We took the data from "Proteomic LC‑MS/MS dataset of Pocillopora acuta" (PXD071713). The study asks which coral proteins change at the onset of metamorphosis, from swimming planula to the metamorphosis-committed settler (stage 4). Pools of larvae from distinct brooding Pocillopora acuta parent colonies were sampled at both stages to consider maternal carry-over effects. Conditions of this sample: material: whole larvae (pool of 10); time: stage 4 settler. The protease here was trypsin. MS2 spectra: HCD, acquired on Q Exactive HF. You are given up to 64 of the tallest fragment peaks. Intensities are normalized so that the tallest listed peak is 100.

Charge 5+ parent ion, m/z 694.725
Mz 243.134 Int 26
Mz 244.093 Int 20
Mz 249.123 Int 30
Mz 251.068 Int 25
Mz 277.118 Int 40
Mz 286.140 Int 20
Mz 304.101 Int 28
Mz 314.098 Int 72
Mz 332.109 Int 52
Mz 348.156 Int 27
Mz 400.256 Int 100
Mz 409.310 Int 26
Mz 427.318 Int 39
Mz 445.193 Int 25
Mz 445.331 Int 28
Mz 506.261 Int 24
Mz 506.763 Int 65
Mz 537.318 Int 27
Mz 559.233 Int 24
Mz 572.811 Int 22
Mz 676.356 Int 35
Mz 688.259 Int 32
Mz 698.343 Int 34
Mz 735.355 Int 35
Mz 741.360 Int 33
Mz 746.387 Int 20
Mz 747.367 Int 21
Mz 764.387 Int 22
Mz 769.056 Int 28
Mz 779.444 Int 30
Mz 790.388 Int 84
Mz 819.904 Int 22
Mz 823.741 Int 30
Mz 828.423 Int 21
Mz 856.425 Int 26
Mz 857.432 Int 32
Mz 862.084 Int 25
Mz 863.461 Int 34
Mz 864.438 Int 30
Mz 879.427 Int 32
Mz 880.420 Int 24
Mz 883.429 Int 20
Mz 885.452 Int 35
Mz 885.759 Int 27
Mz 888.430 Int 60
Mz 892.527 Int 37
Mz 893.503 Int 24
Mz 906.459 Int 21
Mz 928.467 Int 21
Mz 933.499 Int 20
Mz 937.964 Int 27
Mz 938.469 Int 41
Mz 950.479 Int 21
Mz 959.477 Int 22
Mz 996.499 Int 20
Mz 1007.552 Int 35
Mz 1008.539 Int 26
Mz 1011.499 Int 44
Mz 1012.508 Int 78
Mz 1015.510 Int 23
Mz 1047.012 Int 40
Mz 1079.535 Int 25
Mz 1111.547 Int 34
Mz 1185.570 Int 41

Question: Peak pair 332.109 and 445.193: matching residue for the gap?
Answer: Here the gap is 113.084, a match for leucine or isoleucine (L/I) with its residue mass of 113.084.

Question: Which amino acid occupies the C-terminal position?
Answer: It is lysine (K).

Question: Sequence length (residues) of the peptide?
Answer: It contains 30 residues.

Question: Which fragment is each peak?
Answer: {"400.256": "y4", "537.318": "y5", "779.444": "y7", "892.527": "y8", "1007.552": "y9", "572.811": "y10(2+)", "746.387": "y13(2+)", "819.904": "y14(2+)", "888.430": "y15(2+)", "937.964": "y16(2+)", "1011.499": "y17(2+)", "1047.012": "y18(2+)", "698.343": "y18(3+)", "1111.547": "y19(2+)", "741.360": "y19(3+)", "790.388": "y20(3+)", "332.109": "b3", "445.193": "b4", "559.233": "b5", "879.427": "y15-H2O(2+)", "1079.535": "y19-CH4SO(2+)", "314.098": "b3-H2O", "243.134": "internal EL", "244.093": "internal NE", "249.123": "internal FE-CO", "277.118": "internal FE", "286.140": "internal ADV", "348.156": "internal FEA", "938.469": "y16(2+) 13C"}

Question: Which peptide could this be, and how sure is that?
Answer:
#1 DSELNEQADVFEAFVHM(+15.99)AFEHDLLEHPGVK | almost certain, 99%